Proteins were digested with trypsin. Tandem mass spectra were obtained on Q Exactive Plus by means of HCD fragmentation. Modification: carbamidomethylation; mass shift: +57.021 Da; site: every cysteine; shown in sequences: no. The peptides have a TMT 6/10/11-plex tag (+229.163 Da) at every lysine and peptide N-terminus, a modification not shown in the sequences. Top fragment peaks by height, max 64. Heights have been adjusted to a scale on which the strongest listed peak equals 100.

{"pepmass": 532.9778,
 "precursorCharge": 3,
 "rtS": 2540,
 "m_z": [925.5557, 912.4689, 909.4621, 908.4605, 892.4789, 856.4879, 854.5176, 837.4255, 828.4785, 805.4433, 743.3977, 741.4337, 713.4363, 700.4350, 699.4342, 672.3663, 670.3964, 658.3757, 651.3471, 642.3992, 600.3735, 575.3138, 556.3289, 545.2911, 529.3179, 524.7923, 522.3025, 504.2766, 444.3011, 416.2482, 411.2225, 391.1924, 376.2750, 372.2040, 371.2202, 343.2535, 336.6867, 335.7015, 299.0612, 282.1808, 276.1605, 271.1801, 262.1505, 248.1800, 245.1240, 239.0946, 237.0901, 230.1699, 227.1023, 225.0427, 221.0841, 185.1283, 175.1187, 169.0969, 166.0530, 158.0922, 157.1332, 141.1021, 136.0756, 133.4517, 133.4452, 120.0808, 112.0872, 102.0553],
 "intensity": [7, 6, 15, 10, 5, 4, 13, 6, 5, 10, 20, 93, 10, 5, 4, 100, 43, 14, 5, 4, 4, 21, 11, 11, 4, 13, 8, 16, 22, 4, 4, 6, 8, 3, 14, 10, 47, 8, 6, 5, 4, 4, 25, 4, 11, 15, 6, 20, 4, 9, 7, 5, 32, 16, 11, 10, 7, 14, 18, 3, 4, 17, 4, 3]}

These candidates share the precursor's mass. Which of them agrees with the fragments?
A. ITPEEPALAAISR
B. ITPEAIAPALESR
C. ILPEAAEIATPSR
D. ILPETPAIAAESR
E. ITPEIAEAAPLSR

B, that is, ITPEAIAPALESR. b and y ions matched to peaks: 5 for A, 16 for B, 3 for C, 4 for D and 8 for E.

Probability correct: 99%
Fragment matches:
y6: 672.3663
b5: 741.4337
y6 2+: 336.6867
b4: 670.3964
y1: 175.1187
y2: 262.1505
b2: 444.3011
y5: 575.3138
y7: 743.3977
whole tag: 230.1699
y4: 504.2766
int AP: 169.0969
int AP-CO: 141.1021
b6: 854.5176
y2-NH3: 245.1240
y1-NH3: 158.0922
a5: 713.4363
b1: 343.2535
int AI-CO: 157.1332
b7: 925.5557
y3: 391.1924
int AI: 185.1283
int IAP: 282.1808
imm. R-NH3: 112.0872
int PEAI: 411.2225
a4: 642.3992
int PE: 227.1023
y8: 856.4879
imm. E: 102.0553
y7 2+: 372.2040